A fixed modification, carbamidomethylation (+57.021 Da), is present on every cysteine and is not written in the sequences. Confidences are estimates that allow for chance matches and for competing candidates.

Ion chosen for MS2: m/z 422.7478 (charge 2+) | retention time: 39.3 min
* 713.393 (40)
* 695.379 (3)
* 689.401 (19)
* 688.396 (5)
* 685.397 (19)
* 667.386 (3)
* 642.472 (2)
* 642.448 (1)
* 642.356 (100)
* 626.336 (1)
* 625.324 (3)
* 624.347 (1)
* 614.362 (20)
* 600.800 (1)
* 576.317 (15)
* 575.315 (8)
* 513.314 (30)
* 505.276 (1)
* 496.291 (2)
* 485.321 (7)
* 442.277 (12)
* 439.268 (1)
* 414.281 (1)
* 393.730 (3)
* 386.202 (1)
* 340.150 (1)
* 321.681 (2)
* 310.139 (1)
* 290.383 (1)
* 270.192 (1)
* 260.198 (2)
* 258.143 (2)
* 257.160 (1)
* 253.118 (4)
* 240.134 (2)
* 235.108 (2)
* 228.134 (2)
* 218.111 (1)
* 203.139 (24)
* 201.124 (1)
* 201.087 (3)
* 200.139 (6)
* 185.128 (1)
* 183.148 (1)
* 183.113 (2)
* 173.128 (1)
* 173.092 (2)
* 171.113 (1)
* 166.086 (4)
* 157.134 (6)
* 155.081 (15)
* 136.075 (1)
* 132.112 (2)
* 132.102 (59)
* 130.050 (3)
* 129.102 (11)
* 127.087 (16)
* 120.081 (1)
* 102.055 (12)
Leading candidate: RITAAEAL
Assignment confidence: probable, 95%
Modified residues: none | Chemical formula: C36H65N11O12 | Theoretical neutral mass: 843.4814 Da | Mass error: -0.4 ppm | Cleavages seen: 5 of 7 | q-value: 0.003 | Protein: Calcium/calmodulin-dependent protein kinase type II subunit alpha (CAMK2A, Q9UQM7) | Measured neutral mass: 843.481 Da | Termini: one end was not made by the enzyme
Peak annotations: [(132.102, "y1 +L"), (203.139, "y2 +A"), (270.192, "b2 +RI"), (442.277, "b4 +TA"), (513.314, "b5 +A"), (257.160, "b5²⁺"), (642.356, "b6 +E"), (321.681, "b6²⁺"), (713.393, "b7 +A"), (185.128, "y2-H2O"), (496.291, "b5-NH3"), (624.347, "b6-H2O"), (625.324, "b6-NH3"), (695.379, "b7-H2O"), (414.281, "a4"), (485.321, "a5"), (614.362, "a6"), (685.397, "a7"), (155.081, "TA-H2O internal"), (173.092, "TA internal"), (201.087, "AE internal"), (102.055, "imm E")]

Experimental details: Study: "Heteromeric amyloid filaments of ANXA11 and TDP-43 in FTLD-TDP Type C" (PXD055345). The sample was sourced from Homo sapiens. Proteins were proteolysed with chymotrypsin. MS/MS on Q Exactive Plus, fragmentation by HCD.